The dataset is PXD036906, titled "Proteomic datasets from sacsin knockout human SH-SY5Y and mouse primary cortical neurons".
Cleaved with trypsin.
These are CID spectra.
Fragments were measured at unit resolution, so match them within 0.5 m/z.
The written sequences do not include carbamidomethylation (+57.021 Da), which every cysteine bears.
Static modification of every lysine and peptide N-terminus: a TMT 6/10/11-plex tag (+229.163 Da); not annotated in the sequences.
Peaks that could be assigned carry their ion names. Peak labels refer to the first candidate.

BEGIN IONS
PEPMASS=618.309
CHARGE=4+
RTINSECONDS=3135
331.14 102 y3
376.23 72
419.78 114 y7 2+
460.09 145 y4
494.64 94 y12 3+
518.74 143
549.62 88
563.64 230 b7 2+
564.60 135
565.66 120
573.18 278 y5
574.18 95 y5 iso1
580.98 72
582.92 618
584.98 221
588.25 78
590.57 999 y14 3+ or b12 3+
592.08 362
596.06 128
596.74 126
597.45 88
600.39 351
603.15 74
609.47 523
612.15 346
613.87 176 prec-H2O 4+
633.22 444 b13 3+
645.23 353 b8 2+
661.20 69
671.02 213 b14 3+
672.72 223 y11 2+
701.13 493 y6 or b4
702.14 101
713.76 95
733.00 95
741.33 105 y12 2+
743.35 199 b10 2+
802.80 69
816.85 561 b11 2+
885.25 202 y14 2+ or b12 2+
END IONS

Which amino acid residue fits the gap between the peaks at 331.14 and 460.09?
The step is 128.95; glutamate (E) has residue mass 129.04 and matches it.

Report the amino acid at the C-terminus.
Arginine, written R.

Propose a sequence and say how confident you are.
DQIDCQHYPVFHQLEGVR (99%)

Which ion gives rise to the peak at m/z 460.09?
The peak at m/z 460.09 belongs to y4, i.e. the last 4 residues (EGVR), charge 1+.

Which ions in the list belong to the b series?
b7, b8, b10, b11, b13 and b14.

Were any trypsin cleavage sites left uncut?
None.

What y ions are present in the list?
y3, y4, y5, y7, y11 and y12.